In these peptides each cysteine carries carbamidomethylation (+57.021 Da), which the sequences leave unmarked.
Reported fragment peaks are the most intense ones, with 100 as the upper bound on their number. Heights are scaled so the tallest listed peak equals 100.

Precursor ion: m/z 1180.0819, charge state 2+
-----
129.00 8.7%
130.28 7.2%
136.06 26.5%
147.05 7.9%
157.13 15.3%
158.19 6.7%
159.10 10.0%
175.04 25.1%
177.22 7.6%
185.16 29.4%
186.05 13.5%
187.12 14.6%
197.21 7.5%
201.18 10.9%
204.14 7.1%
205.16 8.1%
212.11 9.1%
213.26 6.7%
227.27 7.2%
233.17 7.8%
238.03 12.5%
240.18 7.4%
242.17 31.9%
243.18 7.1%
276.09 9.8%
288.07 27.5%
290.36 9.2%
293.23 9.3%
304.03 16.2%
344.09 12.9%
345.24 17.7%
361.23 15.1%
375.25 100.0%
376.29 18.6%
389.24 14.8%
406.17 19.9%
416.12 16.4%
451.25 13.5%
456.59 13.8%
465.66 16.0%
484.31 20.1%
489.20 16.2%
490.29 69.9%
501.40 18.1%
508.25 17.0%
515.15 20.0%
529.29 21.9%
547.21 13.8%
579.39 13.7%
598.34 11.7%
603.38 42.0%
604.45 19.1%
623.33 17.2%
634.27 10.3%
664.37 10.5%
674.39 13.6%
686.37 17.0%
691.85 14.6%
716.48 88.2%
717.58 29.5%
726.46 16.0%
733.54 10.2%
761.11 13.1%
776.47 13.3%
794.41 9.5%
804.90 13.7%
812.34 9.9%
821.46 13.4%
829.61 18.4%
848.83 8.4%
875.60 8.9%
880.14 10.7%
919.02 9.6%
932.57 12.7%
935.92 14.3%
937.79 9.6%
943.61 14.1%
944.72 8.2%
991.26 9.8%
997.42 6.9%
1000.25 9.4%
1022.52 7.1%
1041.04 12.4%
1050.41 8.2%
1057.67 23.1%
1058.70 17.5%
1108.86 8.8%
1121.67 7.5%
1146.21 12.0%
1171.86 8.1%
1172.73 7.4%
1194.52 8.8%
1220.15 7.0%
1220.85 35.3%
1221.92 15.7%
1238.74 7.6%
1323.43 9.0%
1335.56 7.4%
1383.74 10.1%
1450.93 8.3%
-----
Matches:
#1 LAGFGTYEAGGDYNNILIDSIR (secure, 99%)
Elemental formula: C105H159N27O35 | Monoisotopic mass: 2358.1492 Da | Cleavages seen: 14 of 21 | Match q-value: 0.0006 | Organism: Fusarium oxysporum | Precursor neutral mass: 2358.149 Da
Marked peaks: imm(Y) = 136.06, a2 or y1-H2O = 157.13, y1 = 175.04, b2 = 185.16, b3 = 242.17, a4 = 361.23, y3 = 375.25, y3 M+1 = 376.29, b4 = 389.24, y4 = 490.29, b6-H2O = 529.29, b6 = 547.21, y5 = 603.38, y5 M+1 = 604.45, y6 = 716.48, y6 M+1 = 717.58, y14^2 = 761.11, b8-H2O = 821.46, y7 = 829.61, y8 = 943.61, y8 M+1 = 944.72, y9 = 1057.67, y9 M+1 = 1058.70, b12-H2O = 1121.67, y10 = 1220.85, y10 M+1 = 1221.92

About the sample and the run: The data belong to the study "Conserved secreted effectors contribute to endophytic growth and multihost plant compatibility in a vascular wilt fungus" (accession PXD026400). organism=Fusarium oxysporum f. sp. lycopersici 4287. Sample conditions: strain: 4287; extract: secreted proteins, 3 kDa cutoff concentrate, in-gel trypsin digest. Enzyme: trypsin. Data were collected on LTQ Orbitrap Elite. Fragment m/z values are accurate only to about 0.5.